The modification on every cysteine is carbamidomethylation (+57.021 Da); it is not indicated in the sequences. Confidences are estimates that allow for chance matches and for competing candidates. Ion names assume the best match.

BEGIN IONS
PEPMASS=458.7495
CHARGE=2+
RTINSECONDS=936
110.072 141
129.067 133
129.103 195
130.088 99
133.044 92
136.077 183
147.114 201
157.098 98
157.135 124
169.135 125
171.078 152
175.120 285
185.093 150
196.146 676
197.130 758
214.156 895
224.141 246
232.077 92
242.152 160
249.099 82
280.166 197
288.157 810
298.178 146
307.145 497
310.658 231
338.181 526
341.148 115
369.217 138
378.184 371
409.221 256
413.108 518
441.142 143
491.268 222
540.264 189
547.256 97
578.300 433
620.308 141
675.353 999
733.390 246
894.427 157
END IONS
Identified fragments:
129.103,y1-H2O
130.088,y1-NH3
133.044,Imm-C(cam)
147.114,y1
157.098,internal PS-CO
185.093,internal PS
214.156,a2
224.141,b2-H2O
232.077,internal AC
242.152,b2
280.166,internal LPS-H2O
298.178,internal LPS
307.145,y2
338.181,y6^2
369.217,internal PSLA
378.184,y3
491.268,y4
578.300,y5
675.353,y6
Peptide: QLPSLACK
Match confidence: very high
PTMs: only the fixed ones
Precursor error: -0.4 ppm
Cleavages seen: 6 of 7
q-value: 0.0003
Protein: Lamina-associated polypeptide 2, isoform alpha (TMPO, P42166)
Protein positions: 512-519
Neutral mass: 915.484 Da
Order taken from the database: Q1-L2

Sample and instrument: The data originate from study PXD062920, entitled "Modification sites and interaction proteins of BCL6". This one is from Homo sapiens. The proteins underwent trypsin digestion. The measurements used Orbitrap Fusion Lumos as the mass spectrometer and HCD for fragmentation.